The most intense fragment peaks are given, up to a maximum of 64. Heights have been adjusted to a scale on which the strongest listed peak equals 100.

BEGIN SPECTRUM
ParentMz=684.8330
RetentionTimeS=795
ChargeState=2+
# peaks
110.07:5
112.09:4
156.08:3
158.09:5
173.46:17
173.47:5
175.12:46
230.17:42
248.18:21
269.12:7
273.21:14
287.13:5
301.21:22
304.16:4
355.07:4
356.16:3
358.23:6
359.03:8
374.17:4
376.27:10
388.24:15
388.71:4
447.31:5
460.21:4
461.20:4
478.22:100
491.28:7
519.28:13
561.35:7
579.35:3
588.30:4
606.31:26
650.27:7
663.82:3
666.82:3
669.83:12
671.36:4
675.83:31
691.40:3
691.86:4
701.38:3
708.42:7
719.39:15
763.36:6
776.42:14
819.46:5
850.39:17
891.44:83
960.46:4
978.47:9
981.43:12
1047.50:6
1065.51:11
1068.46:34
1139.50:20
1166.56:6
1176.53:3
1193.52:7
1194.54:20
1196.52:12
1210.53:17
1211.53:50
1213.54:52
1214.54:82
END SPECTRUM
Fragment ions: y1 = 175.12 | y2 = 304.16 | y4 = 478.22 | y6 = 650.27 | y7 = 763.36 | y8 = 850.39 | y9 = 981.43 | y10 = 1068.46 | b1 = 301.21 | b2 = 388.24 | b3 = 519.28 | b4 = 606.31 | b5 = 719.39 | b6 = 776.42 | b7 = 891.44 | b8 = 978.47 | b9 = 1065.51 | b10 = 1194.54 | y1-NH3 = 158.09 | y2-NH3 = 287.13 | y3-NH3 = 374.17 | y4-H2O = 460.21 | y4-NH3 = 461.20 | b4-H2O = 588.30 | b5-H2O = 701.38 | b8-H2O = 960.46 | b9-H2O = 1047.50 | b10-H2O = 1176.53 | a1 = 273.21 | a3 = 491.28 | a5 = 691.40 | a10 = 1166.56 | precursor-H2O++ = 675.83 | imm R-NH3 = 112.09 | tag ion = 230.17
Match: [+229.1629]-ASMSLGDSSER
Chance of being right: 99%
Modified residues: a TMT 6/10/11-plex tag on the N-terminus
Chemical formula: C51[13C]4H94N15[15N]O22S
Mass error: -2.9 ppm
Matched intensity: 61%
Bond coverage: 10 of 10
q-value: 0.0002
Protein: Putative GTPase-activating protein (CTHT_0070910, G0SFI1)
Protein's organism: Chaetomium thermophilum
Neutral mass: 1367.651 Da
Residues the ladder does not order: none

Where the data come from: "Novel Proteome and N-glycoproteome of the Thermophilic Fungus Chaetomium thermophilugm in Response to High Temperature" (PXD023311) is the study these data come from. Sampled organism(s): Thermochaetoides thermophila. Sample details: strain: CGMCC 3.17990; material: mycelium; medium: CCM medium; time: 3 days growth; temperature: 30, 50 and 55 °C mixed in one TMT set; fraction: 9. Enzyme: trypsin. Instrument used: Q Exactive Plus. Fragmentation used: HCD.